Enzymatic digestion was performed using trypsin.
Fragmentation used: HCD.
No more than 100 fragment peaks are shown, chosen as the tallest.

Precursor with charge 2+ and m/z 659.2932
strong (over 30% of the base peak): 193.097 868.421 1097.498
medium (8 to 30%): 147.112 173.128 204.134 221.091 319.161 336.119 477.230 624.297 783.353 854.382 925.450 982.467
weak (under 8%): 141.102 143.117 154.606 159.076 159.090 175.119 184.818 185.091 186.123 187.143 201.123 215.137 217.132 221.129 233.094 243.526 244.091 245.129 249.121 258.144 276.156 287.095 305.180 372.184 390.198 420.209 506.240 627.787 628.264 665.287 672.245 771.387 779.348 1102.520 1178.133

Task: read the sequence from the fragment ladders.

The precursor ion at m/z 659.2932 carries charge 2+, so its neutral mass is 1316.572 Da.

Take water plus a proton (19.018) as the start and read the y series from the C-terminus:
y1 147.112: +128.094 = K
y2 204.134: +57.022 = G
y3 319.161: +115.027 = D
y4 390.198: +71.037 = A
y5 477.230: +87.032 = S
y6 624.297: +147.067 = F
y8 868.421: +244.124 = maybe F + P, or L/I + M; order not shown
y9 925.450: +57.029 = G
y10 982.467: +57.017 = G
y11 1097.498: +115.031 = D
Whole peptide (MH+) minus the last y ion: 220.08 = maybe G + Y; order not shown

In the b series, reading runs from the N-terminus and begins at a proton (1.007):
b2 221.091: +220.084 = maybe G + Y; order not shown
b3 336.119: +115.028 = D

So far the sequence reads <220.084>DGG<244.124>FSADGK, with masses in place of the unread parts.

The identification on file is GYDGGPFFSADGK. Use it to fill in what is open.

220.084 Da is GY, whose residues add up to 220.085.
244.124 Da is PF, whose residues add up to 244.121.
Peptide mass: 1316.567 Da (calculated).

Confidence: 0.99
Fragment matches: [(147.112, "y1"), (159.076, "internal SA"), (186.123, "y2-H2O"), (193.097, "a2"), (204.134, "y2"), (217.132, "internal PF-CO"), (221.091, "b2"), (244.091, "internal ADG"), (245.129, "internal PF"), (319.161, "y3"), (336.119, "b3"), (372.184, "y4-H2O"), (390.198, "y4"), (477.230, "y5"), (624.297, "y6"), (868.421, "y8"), (925.450, "y9"), (982.467, "y10"), (1097.498, "y11")]